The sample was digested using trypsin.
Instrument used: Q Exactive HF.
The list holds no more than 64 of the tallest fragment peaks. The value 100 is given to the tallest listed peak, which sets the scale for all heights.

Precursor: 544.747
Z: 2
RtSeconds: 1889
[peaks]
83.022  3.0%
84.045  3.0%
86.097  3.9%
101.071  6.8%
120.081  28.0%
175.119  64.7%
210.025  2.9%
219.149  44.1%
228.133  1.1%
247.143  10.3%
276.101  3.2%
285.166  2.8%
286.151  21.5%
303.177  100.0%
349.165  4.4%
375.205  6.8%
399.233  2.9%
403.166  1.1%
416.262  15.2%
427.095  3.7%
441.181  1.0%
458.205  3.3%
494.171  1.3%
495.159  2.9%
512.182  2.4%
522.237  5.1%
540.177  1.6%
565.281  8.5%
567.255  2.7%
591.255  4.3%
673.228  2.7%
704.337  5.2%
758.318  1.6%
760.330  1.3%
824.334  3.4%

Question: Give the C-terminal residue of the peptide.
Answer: Residue: arginine (R).

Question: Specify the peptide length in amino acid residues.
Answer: The peptide is 8 residues long.

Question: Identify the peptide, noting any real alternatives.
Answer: FVQM[+15.9949]C[+47.9847]IQR - 0.90

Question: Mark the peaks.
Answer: {"175.119": "y1", "303.177": "y2", "416.262": "y3", "567.255": "y4", "247.143": "b2", "375.205": "b3", "522.237": "b4", "673.228": "b5", "285.166": "y2-H2O", "286.151": "y2-NH3", "399.233": "y3-NH3", "219.149": "a2", "228.133": "internal VQ", "276.101": "internal QM[+15.9949]", "427.095": "internal QM[+15.9949]C[+47.9847]", "540.177": "internal QM[+15.9949]C[+47.9847]I", "84.045": "imm Q-NH3", "86.097": "imm L/I", "101.071": "imm Q", "120.081": "imm F"}